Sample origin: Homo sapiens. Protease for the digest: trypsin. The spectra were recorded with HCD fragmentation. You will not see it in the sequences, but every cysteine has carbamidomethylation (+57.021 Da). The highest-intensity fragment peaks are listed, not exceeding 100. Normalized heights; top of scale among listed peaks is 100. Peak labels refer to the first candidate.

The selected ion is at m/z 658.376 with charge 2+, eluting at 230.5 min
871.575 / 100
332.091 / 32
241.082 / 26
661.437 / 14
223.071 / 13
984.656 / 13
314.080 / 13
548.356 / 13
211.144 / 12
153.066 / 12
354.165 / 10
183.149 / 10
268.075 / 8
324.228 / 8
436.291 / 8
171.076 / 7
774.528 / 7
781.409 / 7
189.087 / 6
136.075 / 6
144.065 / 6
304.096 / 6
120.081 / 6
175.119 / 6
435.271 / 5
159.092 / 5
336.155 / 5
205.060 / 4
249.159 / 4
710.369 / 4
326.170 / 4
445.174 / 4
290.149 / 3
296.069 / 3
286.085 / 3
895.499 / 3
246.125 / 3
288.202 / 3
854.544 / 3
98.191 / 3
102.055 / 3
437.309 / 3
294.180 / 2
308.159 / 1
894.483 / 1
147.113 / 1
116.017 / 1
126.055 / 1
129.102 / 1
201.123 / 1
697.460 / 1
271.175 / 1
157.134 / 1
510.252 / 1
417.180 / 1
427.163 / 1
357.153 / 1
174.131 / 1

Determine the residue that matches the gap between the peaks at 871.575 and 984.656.
The spacing comes out at 113.081. That corresponds to leucine or isoleucine (L/I), residue mass 113.084.

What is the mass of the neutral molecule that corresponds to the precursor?
Multiplying (m/z − 1.00728) by 2 gives a neutral mass of 1314.737 Da.

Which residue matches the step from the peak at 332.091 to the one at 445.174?
The gap is 113.083, which matches leucine or isoleucine (L/I), residue mass 113.084.

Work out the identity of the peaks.
| m/z | ion |
|---|---|
| 175.119 | y1 +R |
| 288.202 | y2 +L |
| 435.271 | y3 +F |
| 548.356 | y4 +I |
| 661.437 | y5 +I |
| 774.528 | y6 +L |
| 871.575 | y7 +P |
| 436.291 | y7^2+ |
| 984.656 | y8 +L |
| 332.091 | b2 +[+42.0106]-EC |
| 445.174 | b3 +L |
| 271.175 | y2-NH3 |
| 854.544 | y7-NH3 |
| 314.080 | b2-H2O |
| 427.163 | b3-H2O |
| 144.065 | a1 |
| 304.096 | a2 |
| 417.180 | a3 |
| 183.149 | internal LP-CO |
| 211.144 | internal LP |
| 324.228 | internal LPL |
| 437.309 | internal LPLI |
| 697.460 | internal PLIIFL |
| 102.055 | immonium E |
| 120.081 | immonium F |

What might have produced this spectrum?
- [+42.0106]-ECLPLIIFLR (99%)